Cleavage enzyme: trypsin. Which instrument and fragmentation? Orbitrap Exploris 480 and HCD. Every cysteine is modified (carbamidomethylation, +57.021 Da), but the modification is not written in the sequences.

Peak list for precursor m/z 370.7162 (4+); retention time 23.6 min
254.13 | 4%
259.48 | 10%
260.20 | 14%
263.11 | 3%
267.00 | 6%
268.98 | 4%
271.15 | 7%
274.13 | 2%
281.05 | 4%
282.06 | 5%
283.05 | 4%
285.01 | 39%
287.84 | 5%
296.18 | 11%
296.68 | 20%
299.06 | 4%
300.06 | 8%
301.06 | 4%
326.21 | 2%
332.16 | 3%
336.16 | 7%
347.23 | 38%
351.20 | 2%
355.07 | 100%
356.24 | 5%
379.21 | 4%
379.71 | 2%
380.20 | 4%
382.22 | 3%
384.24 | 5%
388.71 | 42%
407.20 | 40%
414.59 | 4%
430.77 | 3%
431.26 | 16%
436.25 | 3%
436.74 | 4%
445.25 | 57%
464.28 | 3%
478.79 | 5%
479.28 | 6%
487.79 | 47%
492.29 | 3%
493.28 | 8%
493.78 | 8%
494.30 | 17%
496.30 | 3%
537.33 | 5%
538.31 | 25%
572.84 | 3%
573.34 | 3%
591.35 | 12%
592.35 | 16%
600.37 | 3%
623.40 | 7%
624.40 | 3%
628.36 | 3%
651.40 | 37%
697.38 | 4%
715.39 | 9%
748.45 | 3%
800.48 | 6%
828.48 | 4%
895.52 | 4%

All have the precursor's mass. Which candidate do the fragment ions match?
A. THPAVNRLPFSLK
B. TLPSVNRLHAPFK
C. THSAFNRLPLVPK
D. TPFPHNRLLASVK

A. b and y ions matched to peaks: 16 for A, 1 for B, 2 for C and 1 for D.

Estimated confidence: confident
Ions assigned: 259.48: b7 3+, 260.20: y2, 271.15: internal NR, 296.18: y5 2+, 332.16: internal PFS, 336.16: b3, 347.23: y3, 379.21: a4, 379.71: b7-H2O 2+, 384.24: internal NRL, 388.71: b7 2+, 407.20: b4, 414.59: y11 3+, 430.77: y7 2+, 436.25: b8-H2O 2+, 436.74: b8-NH3 2+, 445.25: b8 2+, 478.79: y8-H2O 2+, 479.28: y8-NH3 2+, 487.79: y8 2+, 493.78: b9 2+, 494.30: y4, 537.33: y9 2+, 538.31: internal PAVNR, 572.84: y10 2+, 573.34: y5-H2O, 591.35: y5, 651.40: internal PAVNRL